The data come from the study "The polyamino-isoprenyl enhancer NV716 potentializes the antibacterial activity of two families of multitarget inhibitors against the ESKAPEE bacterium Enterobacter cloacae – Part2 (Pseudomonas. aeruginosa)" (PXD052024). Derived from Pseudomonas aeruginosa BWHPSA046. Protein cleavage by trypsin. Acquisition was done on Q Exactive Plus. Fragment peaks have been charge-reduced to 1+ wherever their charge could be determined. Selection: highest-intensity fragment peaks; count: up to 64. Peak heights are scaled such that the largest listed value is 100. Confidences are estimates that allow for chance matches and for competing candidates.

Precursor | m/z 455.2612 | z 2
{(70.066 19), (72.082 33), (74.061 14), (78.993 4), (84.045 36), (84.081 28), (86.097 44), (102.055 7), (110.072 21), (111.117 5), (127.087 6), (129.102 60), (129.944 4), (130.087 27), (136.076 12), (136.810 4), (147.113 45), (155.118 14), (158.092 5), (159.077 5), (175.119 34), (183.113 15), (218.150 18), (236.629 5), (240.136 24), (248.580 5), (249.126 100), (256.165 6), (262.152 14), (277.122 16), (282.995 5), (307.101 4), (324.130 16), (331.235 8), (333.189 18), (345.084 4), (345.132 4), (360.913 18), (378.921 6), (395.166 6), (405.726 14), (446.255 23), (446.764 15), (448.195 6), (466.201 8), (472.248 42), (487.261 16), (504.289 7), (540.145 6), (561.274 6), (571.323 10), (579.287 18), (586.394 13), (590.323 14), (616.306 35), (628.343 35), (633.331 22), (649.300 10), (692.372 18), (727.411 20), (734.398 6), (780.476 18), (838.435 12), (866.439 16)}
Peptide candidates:
- EH[+57.0215]AALLAK: 70%
Peak labels:
mz,ion
84.045,imm. E-H2O
84.081,imm. K-NH3
86.097,imm. L/I
102.055,a1
110.072,imm. H
129.102,y1-H2O
130.087,y1-NH3
147.113,y1
218.150,y2
256.165,AAL internal
324.130,b2
331.235,y3
395.166,b3
446.255,precursor-H2O(2+)
448.195,b4-H2O
466.201,b4
561.274,b5-H2O
579.287,b5
586.394,y6
692.372,b6
780.476,y7